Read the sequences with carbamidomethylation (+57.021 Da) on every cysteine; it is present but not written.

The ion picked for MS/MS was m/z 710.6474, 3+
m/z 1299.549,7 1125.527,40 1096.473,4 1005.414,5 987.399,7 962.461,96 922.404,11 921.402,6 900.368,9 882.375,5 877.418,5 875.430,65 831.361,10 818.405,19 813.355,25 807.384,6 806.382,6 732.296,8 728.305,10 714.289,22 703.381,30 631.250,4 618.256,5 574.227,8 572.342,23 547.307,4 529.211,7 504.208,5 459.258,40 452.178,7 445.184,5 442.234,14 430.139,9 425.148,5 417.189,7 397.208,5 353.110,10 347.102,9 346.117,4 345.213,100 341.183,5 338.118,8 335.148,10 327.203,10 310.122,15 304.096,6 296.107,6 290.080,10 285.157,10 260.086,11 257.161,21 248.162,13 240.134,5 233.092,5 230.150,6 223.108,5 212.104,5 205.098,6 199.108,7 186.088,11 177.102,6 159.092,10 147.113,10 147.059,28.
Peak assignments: none made
Assignment: unknown
Neutral mass: 2128.920 Da

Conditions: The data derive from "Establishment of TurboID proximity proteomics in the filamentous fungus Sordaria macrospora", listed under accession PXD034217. The origin of the sample is Sordaria macrospora. The sample: material: mycelium; medium: Sordaria Westergaard's medium with 50 nM biotin and 40 mg/L arginine; time: 4 days growth; treatment: biotin boost 10 µM, 30 min; extract: biotin affinity purification (Strep-Tactin). The proteins underwent trypsin digestion. MS used: Q Exactive HF. Note that fragments of known charge are reported as if singly charged.